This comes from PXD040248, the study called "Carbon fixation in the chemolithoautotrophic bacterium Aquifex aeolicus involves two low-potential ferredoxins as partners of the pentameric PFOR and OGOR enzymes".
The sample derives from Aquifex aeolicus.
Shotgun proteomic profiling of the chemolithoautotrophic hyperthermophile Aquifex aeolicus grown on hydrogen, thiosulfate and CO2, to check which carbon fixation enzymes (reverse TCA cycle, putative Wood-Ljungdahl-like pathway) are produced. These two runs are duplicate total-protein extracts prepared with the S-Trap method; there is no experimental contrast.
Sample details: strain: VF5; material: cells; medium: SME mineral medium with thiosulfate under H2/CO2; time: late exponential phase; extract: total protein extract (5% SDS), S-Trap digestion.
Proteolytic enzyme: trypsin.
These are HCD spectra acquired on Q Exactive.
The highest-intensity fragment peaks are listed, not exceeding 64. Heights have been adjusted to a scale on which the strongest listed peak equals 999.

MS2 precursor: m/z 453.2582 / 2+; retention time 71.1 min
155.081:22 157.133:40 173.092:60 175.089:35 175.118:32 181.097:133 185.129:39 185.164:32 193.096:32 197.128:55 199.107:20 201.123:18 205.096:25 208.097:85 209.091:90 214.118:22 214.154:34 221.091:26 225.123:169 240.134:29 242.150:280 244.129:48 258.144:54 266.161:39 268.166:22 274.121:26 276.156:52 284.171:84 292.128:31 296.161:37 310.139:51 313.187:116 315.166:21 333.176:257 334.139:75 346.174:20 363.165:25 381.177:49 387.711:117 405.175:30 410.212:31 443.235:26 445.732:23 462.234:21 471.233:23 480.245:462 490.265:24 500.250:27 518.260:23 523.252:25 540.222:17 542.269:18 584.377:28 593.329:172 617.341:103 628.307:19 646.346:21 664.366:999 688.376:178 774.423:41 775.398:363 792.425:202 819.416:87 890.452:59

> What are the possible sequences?
LQAIFGEK 99%

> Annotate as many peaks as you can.
664.366  y_6
480.245  y_4
775.398  y_7-NH3
242.150  b_2
333.176  y_3
792.425  y_7
593.329  y_5
225.123  b_2-NH3
387.711  y_7-H2O++
313.187  b_3
334.139  int(FGE)
258.144  y_2-H2O
276.156  y_2
157.133  int(AI-CO)
185.129  int(AI)
296.161  b_3-NH3
214.154  a_2
205.096  int(FG)
315.166  y_3-H2O
462.234  y_4-H2O

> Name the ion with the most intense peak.
That's y_6 at m/z 664.366, in other words the last 6 residues (AIFGEK), charge 1+.